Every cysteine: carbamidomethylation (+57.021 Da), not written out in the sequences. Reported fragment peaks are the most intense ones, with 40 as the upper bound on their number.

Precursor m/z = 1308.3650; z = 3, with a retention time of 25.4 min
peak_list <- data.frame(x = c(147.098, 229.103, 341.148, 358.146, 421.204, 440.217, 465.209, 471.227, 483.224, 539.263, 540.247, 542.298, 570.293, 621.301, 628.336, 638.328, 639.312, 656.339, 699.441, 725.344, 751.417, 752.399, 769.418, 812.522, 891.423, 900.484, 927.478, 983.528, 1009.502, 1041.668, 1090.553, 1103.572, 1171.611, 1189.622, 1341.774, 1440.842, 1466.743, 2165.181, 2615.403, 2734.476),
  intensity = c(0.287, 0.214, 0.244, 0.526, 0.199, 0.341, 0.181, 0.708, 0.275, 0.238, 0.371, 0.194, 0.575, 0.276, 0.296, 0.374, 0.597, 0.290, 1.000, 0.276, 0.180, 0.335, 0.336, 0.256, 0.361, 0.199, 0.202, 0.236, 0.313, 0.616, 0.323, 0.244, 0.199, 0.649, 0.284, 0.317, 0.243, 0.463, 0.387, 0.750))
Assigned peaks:
699.44  y(6)
812.52  y(7) +L
1041.67  y(9) +TK
1341.77  y(12) +NAD
1440.84  y(13) +V
2165.18  y(20)
2734.48  y(25)
656.34  b(8)
769.42  b(9) +I
1090.55  b(12) +SAY
1189.62  b(13) +V
483.22  b(6)-NH3
539.26  b(7)-H2O
540.25  b(7)-NH3
638.33  b(8)-H2O
639.31  b(8)-NH3
751.42  b(9)-H2O
752.40  b(9)-NH3
1171.61  b(13)-H2O
229.10  int. PM
341.15  int. PEN
358.15  int. PME
440.22  int. VPEN
471.23  int. PMEL
570.29  int. PMELV
Candidate peptides: {"GTGGNLGVISAYVPMELVPENVIGDVNADTKLPLTQLK": "strong"}
PTMs: none; Monoisotopic mass: 3922.0762 Da; Precursor error: -0.8 ppm; Share of listed intensity explained: 73%; Bonds covered: 10 of 37; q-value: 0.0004; Order not shown by the fragments: G1-V8, S10-Y12, P14-V18, P19-D25, N27-D29, T30-K31, P33-K38

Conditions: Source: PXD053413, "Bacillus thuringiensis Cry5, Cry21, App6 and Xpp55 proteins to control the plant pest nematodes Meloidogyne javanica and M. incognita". In terms of species, the sample is from Bacillus thuringiensis. The proteins underwent trypsin digestion. Spectra were acquired on TripleTOF 6600.